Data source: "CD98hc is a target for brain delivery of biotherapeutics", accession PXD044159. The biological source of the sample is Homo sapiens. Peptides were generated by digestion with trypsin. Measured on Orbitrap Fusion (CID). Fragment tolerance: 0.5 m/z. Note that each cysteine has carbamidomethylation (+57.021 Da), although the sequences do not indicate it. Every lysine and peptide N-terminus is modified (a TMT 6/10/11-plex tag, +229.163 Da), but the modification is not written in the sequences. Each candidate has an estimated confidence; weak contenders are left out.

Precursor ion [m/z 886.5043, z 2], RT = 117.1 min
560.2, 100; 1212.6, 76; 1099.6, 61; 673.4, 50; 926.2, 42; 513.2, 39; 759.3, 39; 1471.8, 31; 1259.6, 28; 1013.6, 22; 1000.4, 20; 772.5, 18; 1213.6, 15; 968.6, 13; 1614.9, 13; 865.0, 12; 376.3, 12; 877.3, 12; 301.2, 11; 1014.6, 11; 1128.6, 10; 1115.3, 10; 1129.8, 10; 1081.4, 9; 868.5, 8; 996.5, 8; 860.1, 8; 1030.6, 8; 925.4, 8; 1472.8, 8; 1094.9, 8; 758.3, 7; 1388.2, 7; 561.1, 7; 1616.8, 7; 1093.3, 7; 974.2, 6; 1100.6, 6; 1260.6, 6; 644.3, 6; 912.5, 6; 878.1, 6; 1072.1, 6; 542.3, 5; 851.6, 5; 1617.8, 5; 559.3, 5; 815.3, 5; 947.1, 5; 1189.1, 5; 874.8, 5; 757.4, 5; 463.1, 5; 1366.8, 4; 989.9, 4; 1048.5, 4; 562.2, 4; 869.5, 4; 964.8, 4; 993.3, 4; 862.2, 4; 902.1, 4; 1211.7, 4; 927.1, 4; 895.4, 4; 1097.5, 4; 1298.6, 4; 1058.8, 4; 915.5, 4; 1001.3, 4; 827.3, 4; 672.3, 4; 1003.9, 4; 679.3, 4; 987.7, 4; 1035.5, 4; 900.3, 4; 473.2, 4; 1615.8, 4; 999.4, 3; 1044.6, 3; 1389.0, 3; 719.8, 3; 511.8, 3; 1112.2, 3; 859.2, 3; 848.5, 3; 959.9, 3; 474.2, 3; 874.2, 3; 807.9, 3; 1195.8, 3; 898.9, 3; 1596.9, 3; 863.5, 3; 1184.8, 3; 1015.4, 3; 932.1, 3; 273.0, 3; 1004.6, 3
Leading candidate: APDMDQLVLPSK
Posterior probability: 99%
Mods: only the fixed ones; Molecular formula: C73[13C]8H136N16[15N]2O23S; Intensity explained: 61%; Bonds covered: 9 of 11; Source protein: Mitochondrial amidoxime reducing component 2 (MTARC2, Q969Z3); Species: Homo sapiens; Observed mass: 1770.994 Da; Residues the ladder does not order: P2-D3, Q6-L7
Matched peaks: y3 560.2, b9 1212.6, b8 1099.6, y4 673.4, b3 513.2, b5 759.3, y11 1471.8, y9 1259.6, y7 1013.6, b7 1000.4, y5 772.5, b9 13C 1213.6, y1 376.3, precursor-H2O++ 877.3, b1 301.2, y7 13C 1014.6, y8 1128.6, b8-H2O 1081.4, y6-NH3 868.5, y11 13C 1472.8, y3 13C 561.1, b8 13C 1100.6, y9 13C 1260.6, b4 644.3, y3-H2O 542.3, y2 463.1, y6-NH3 13C 869.5, b7 13C 1001.3